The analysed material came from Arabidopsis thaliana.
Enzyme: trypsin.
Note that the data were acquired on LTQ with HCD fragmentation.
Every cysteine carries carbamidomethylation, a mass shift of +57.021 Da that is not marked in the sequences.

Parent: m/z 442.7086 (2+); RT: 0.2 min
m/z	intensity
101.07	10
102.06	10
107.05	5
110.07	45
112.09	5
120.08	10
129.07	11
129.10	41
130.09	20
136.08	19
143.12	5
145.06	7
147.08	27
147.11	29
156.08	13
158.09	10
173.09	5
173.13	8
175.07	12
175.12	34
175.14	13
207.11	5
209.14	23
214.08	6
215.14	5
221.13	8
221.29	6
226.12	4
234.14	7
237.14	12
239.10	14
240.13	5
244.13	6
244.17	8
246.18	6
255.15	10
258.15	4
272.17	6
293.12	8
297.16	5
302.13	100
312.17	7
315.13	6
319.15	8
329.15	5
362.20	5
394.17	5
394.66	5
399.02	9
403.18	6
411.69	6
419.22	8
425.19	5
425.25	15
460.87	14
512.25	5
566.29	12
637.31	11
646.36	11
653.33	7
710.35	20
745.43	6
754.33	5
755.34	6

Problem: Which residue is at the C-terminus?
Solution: It is lysine (K).

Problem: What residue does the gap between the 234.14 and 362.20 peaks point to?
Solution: The residue matching the gap of 128.06 is glutamine (Q), residue mass 128.06.

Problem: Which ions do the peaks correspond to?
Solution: y1 = 147.11, y2 = 234.14, y3 = 362.20, y5 = 566.29, y6 = 653.33, y7 = 710.35, b2 = 175.07, y1-H2O = 129.10, y1-NH3 = 130.09, b3-H2O = 214.08, a2 = 147.08, Q immonium = 101.07, F immonium = 120.08

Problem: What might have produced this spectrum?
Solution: SSGSGFQSK, secure, 99%

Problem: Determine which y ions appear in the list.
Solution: y1, y2, y3, y5, y6 and y7.